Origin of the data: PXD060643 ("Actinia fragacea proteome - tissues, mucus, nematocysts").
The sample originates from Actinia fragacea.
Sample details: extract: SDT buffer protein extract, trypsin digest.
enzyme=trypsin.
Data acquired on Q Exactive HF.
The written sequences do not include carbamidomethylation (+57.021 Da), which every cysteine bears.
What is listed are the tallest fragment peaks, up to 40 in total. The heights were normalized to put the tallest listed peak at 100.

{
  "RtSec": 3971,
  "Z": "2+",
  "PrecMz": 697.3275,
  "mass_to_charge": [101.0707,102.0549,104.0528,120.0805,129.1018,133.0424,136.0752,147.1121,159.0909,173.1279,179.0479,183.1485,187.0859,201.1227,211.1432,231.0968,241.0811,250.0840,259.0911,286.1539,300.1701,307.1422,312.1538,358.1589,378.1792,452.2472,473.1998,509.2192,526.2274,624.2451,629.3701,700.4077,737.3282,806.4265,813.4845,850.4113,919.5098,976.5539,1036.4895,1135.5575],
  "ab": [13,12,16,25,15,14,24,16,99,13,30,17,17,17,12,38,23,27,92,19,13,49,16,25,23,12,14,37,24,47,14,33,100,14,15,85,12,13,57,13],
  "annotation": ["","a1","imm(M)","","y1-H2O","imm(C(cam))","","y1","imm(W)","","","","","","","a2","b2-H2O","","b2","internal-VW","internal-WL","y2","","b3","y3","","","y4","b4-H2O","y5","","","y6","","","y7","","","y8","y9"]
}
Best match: EEVWLLDMACK (very high, 99%)
Mods: only the fixed ones
Formula: C61H96N14O19S2
Calculated monoisotopic mass: 1392.6418 Da
Precursor mass error: -0.9 ppm
Share of listed intensity explained: 71%
Bonds covered: 9 of 10
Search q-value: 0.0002
Specificity: one end was not made by the enzyme
Order not fixed by the main ion series: none